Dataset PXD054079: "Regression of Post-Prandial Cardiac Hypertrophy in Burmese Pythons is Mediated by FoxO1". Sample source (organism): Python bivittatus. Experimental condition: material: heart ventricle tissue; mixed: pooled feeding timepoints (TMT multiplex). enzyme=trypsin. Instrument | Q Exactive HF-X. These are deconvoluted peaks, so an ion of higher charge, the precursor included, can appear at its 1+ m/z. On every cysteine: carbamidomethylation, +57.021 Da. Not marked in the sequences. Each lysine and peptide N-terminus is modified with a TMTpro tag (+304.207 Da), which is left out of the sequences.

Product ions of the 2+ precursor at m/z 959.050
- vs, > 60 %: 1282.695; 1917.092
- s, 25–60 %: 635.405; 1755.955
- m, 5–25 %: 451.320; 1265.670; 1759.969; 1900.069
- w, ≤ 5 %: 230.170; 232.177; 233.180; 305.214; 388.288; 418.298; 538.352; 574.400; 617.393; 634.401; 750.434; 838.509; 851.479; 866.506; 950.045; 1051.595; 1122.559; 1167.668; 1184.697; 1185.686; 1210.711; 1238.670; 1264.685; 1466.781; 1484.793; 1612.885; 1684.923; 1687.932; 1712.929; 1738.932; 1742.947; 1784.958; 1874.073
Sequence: IRYESLTDPSK, very strong, 99%
Chemical formula: C73[13C]14H143N17[15N]4O26; Bonds covered: 8 of 10; Observed mass: 1916.085 Da
Ion assignments: parent = 1917.09; b8 = 1282.70; y3 = 635.41; y1 = 451.32; b8-NH3 = 1265.67; b4 = 866.51; tag ion = 305.21; parent-H2O 2+ = 950.05; y2 = 538.35; b2 = 574.40; b1 = 418.30; b8-H2O = 1264.69; y7 = 1051.60; b7 = 1167.67; y4 = 750.43; y3-H2O = 617.39; b10 = 1466.78; a4 = 838.51; y5 = 851.48